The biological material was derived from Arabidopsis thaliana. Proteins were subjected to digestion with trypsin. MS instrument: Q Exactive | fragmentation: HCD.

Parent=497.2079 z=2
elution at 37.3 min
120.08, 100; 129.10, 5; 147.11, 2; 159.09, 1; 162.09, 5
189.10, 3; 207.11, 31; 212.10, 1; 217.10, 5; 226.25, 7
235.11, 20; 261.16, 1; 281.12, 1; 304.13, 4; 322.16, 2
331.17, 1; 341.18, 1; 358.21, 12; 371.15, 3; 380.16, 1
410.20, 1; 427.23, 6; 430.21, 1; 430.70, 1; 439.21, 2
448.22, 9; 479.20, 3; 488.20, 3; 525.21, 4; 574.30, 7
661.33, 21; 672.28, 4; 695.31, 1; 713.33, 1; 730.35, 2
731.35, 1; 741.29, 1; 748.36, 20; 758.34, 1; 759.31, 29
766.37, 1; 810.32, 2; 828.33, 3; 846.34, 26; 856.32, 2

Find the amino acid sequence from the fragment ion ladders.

The precursor ion (m/z 497.2079, charge 2+) has a neutral mass of 992.401 Da.

We read the y series from the C-terminus, starting from water plus a proton (19.018):
y1 147.11: +128.09 = K
y2 261.16: +114.05 = N
y3 358.21: +97.05 = P
y4 525.21: +167.00 = S(+79.97)
y5 672.28: +147.07 = F
y6 759.31: +87.03 = S
y7 846.34: +87.03 = S
Last y -> MH+ (whole peptide): 147.07 = F

Matched peptide: FSSFS(ph)PNK. Calculated mass: 992.400 Da.

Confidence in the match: 0.99
Fragment ions: 147.11 (y(1)), 261.16 (y(2)), 358.21 (y(3)), 525.21 (y(4)), 672.28 (y(5)), 759.31 (y(6)), 380.16 (y(6)++), 846.34 (y(7)), 235.11 (b(2)), 129.10 (y(1)-H2O), 341.18 (y(3)-NH3), 427.23 (y(4)-H3PO4), 574.30 (y(5)-H3PO4), 661.33 (y(6)-H3PO4), 741.29 (y(6)-H2O), 331.17 (y(6)-H3PO4++), 371.15 (y(6)-H2O++), 748.36 (y(7)-H3PO4), 828.33 (y(7)-H2O), 217.10 (b(2)-H2O), 304.13 (b(3)-H2O), 207.11 (a(2)), 448.22 (precursor-H3PO4++), 488.20 (precursor-H2O++), 212.10 (PN internal), 120.08 (imm. F)